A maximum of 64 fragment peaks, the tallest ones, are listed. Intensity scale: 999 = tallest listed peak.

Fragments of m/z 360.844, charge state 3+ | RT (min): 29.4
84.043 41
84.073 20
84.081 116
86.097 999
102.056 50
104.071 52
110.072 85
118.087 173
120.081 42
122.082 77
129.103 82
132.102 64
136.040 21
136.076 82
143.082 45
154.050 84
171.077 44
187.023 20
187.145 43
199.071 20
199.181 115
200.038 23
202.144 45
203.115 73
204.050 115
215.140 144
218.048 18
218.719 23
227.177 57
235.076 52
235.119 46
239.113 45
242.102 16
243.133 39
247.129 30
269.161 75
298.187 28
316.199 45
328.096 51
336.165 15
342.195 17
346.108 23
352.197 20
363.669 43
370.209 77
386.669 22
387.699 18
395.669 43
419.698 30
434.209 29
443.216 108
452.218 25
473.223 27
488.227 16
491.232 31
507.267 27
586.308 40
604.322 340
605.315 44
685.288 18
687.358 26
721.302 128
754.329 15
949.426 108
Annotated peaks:
- 132.102: y1 +I
- 269.161: y2 +H
- 370.209: y3 +T
- 507.267: y4 +H
- 604.322: y5 +P
- 419.698: y7++ +SM(ox)
- 243.133: b2 +LE
- 949.426: b8
- 352.197: y3-H2O
- 586.308: y5-H2O
- 687.358: y6-CH4SO
- 387.699: y7-CH4SO++
- 215.140: a2
- 235.076: int. SM(ox)
- 235.119: int. PH
- 239.113: int. HT
- 336.165: int. PHT
- 473.223: int. PHTH
- 84.043: imm E-H2O
- 86.097: imm L/I
- 102.056: imm E
- 110.072: imm H
Potential peptides:
1) LESM(ox)PHTHI (confidence 0.99)
Calculated mass: 1079.5070 Da; Intensity explained: 53%; Cleavages seen: 6 of 8; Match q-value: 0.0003; Protein: Transmembrane 9 superfamily member 2 (TM9SF2, Q99805); Protein positions: 291-299; Observed mass: 1079.510 Da

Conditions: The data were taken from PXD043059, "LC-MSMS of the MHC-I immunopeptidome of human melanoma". The sample is from Homo sapiens. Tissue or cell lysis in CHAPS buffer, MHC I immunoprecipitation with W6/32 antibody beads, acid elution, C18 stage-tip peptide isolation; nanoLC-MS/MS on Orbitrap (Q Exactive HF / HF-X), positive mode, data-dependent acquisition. Sample conditions: extract: MHC class I immunoprecipitated peptides. The workflow contained no protease digestion step.